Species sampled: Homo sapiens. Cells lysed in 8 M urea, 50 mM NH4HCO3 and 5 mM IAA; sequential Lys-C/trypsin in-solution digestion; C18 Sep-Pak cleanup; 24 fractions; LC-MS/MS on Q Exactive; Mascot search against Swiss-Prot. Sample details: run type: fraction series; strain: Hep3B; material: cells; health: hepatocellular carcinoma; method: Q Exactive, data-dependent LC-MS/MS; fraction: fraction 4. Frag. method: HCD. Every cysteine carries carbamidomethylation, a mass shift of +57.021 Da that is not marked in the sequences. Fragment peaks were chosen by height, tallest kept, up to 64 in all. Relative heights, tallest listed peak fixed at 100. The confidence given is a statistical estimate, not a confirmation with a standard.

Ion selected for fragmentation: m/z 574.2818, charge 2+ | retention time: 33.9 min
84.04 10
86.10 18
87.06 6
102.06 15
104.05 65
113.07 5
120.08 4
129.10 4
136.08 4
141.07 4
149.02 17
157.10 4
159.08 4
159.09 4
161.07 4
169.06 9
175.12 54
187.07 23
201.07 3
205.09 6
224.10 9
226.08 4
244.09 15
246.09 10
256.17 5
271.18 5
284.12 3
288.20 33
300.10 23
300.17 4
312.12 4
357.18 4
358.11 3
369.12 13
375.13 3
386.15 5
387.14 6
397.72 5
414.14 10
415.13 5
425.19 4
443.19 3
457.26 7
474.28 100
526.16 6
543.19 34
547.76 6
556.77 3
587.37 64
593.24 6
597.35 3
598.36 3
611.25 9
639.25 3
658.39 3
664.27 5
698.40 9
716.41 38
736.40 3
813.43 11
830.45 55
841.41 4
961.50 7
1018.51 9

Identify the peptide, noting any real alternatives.
EGMNEIWLR
Estimated confidence: 99%

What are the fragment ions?
84.04 is imm. E-H2O, 86.10 is imm. L/I, 87.06 is imm. N, 102.06 is a1, 104.05 is imm. M, 159.08 is a2, 159.09 is imm. W, 169.06 is b2-H2O, 175.12 is y1, 187.07 is b2, 226.08 is internal NE-H2O, 244.09 is internal NE, 246.09 is internal MN, 271.18 is y2-NH3, 288.20 is y2, 300.10 is b3-H2O, 300.17 is internal IW, 357.18 is internal NEI, 375.13 is internal MNE, 414.14 is b4-H2O, 415.13 is b4-NH3, 457.26 is y3-NH3, 474.28 is y3, 543.19 is b5-H2O, 587.37 is y4, 698.40 is y5-H2O, 716.41 is y5, 813.43 is y6-NH3, 830.45 is y6, 961.50 is y7, 1018.51 is y8

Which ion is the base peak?
The signal at m/z 474.28 corresponds to y3, namely the last 3 residues (WLR), charge 1+.

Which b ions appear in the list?
b2.

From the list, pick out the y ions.
y1, y2, y3, y4, y5, y6, y7 and y8.